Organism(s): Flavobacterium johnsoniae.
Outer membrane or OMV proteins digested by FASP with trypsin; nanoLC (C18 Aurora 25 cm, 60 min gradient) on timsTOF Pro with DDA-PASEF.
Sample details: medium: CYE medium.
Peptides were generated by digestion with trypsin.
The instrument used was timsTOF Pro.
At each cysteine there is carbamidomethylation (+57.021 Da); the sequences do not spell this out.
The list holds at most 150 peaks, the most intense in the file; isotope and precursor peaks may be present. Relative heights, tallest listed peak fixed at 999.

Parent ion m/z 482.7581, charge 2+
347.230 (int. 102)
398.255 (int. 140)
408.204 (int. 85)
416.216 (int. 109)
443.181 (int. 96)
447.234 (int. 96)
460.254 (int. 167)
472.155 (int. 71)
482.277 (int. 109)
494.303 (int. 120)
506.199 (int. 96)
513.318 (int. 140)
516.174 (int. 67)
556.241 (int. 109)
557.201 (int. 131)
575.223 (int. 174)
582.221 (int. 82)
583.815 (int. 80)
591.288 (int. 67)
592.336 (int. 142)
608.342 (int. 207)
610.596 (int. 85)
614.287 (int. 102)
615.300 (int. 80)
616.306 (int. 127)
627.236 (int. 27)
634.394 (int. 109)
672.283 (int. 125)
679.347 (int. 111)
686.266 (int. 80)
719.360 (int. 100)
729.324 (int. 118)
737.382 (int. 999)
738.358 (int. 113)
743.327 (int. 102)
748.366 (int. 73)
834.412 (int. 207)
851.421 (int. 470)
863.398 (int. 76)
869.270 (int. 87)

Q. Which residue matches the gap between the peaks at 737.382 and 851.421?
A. Gap 114.039: asparagine (N), residue mass 114.043.

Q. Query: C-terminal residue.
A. Lysine (K)

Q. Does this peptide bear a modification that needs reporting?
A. None to report.

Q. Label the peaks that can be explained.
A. y3 = 347.230 | y4 = 494.303 | y5 = 608.342 | y6 = 737.382 | y7 = 851.421 | y6-H2O = 719.360 | y7-NH3 = 834.412

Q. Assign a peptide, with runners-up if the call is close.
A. INENFSLK
Reliability: 99%
Alternative assignments: none